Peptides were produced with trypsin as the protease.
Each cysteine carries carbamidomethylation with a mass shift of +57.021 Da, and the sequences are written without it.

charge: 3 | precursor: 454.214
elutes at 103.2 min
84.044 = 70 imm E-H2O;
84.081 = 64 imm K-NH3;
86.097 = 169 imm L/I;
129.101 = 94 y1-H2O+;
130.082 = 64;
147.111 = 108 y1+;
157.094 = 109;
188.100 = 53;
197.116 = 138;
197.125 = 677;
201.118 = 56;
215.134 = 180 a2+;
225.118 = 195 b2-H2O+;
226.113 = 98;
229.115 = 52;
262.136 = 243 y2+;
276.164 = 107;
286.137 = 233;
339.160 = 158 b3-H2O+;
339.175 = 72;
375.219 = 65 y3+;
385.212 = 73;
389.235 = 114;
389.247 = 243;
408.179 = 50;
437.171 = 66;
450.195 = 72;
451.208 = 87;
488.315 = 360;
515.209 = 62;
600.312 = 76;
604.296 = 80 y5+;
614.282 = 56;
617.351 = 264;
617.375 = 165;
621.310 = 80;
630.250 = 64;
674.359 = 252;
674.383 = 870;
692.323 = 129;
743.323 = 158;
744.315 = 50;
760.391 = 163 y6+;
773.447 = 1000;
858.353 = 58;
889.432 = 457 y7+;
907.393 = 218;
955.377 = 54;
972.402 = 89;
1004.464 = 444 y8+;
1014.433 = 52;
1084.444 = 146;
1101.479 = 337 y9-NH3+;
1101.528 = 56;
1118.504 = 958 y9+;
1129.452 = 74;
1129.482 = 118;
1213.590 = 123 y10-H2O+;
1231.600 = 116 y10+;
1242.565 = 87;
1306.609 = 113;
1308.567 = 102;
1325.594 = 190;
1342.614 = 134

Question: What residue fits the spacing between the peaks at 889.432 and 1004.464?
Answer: Gap: 115.032 | Match: aspartate (D) | Residue mass: 115.027

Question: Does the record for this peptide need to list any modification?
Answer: None to report.

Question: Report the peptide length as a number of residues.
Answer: 11 residues.

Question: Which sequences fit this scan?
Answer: ELNDERDNIDK - 99%

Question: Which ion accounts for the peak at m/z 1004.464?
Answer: Peak at m/z 1004.464, assigned y8+: the last 8 residues (DERDNIDK), charge 1+.

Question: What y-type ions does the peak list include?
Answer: y1, y2, y3, y5, y6, y7, y8, y9 and y10.

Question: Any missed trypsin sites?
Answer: The number of missed sites is 1: after R6.